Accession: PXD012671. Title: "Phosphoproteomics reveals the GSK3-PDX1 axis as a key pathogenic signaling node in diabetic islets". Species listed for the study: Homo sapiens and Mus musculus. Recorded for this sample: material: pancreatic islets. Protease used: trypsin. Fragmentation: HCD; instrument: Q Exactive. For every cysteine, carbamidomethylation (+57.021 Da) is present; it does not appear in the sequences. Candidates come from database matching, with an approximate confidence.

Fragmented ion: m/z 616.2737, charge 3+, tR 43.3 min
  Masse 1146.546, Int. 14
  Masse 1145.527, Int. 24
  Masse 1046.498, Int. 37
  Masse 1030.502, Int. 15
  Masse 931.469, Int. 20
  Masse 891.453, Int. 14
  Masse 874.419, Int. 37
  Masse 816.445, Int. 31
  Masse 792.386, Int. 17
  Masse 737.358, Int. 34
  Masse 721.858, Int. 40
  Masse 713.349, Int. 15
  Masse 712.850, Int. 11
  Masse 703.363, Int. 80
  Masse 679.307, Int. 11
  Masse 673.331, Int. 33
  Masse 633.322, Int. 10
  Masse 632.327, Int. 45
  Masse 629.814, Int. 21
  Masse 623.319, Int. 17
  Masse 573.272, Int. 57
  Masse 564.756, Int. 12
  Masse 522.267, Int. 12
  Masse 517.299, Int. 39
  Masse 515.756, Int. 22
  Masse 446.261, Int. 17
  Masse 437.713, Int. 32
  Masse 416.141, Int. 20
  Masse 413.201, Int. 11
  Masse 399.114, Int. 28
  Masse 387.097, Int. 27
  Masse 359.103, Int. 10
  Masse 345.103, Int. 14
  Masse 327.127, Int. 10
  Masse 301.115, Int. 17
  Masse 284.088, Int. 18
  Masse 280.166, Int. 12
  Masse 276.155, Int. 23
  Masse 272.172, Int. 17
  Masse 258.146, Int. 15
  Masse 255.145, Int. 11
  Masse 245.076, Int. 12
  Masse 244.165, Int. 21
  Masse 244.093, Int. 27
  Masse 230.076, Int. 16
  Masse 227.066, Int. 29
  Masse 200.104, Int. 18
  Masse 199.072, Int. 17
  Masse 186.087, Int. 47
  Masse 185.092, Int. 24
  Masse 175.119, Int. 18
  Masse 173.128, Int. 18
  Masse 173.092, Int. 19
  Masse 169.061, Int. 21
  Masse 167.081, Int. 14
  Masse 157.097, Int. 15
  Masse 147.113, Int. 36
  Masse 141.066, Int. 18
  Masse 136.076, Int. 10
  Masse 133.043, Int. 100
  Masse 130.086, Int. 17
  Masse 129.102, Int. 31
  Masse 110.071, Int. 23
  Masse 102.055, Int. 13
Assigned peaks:
175.119,y1
272.172,y2
522.267,y4
623.319,y5
737.358,y6
874.419,y7
437.713,y7^2
1030.502,y9
515.756,y9^2
1145.527,y10
573.272,y10^2
629.814,y11^2
673.331,y12^2
721.858,y13^2
245.076,b2
255.145,y2-NH3
564.756,y10-NH3^2
712.850,y13-H2O^2
713.349,y13-NH3^2
227.066,b2-H2O
387.097,b3-H2O
102.055,a1
413.201,internal PSLN(deam)
110.071,immonium H
133.043,immonium C(cam)
136.076,immonium Y
Candidate sequences:
1. EDCPSLN(deam)GVHNTSYPR (prob. 99%)
Precursor mass error: +2.2 ppm | Protein: NAD-capped RNA hydrolase NUDT12 (NUDT12, Q9BQG2) | Protein positions: 305-320 | Species: Homo sapiens | Precursor neutral mass: 1845.799 Da